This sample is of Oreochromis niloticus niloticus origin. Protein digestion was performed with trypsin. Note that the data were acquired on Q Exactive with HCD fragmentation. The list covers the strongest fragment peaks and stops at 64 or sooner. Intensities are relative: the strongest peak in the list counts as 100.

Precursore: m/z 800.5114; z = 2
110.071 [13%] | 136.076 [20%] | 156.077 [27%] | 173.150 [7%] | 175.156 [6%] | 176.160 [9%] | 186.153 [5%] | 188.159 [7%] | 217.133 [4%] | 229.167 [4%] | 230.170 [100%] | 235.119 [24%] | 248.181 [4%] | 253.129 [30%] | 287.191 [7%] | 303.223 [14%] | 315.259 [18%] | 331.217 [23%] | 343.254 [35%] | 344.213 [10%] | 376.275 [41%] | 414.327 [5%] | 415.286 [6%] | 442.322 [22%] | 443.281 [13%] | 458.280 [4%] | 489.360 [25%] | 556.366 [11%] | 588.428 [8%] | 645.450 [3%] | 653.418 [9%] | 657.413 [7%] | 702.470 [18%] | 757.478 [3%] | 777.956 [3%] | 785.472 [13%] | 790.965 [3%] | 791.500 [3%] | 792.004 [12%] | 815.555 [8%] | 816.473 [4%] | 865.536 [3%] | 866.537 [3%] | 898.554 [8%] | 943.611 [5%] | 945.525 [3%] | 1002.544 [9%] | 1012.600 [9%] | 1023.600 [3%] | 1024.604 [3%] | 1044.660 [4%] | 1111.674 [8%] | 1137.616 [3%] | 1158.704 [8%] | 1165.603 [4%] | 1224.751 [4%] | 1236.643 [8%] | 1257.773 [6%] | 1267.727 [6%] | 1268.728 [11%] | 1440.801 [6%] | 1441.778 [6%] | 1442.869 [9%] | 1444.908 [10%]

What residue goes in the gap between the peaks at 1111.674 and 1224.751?
The residue matching the gap of 113.077 is leucine or isoleucine (L/I), residue mass 113.084.

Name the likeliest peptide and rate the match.
(tmt)-LVNTQLNVLK(tmt)
Estimated confidence: 0.99
Lower-ranked matches: n/a

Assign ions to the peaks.
230.17 tag ion; 315.26 a1; 343.25 b1; 376.28 y1; 414.33 a2; 442.32 b2; 489.36 y2; 556.37 b3; 588.43 y3; 657.41 b4; 702.47 y4; 757.48 a5; 785.47 b5; 791.50 prec-H2O++; 792.00 prec-NH3++; 815.56 y5; 898.55 b6; 943.61 y6; 1012.60 b7; 1044.66 y7; 1111.67 b8; 1158.70 y8; 1224.75 b9; 1257.77 y9
Looks chimeric with: (tmt)-TPFGTYGGVLK(tmt), charge 2, m/z 799.47; its peaks: 645.45 y4; 865.54 y6; 1023.60 y8; 1267.73 y10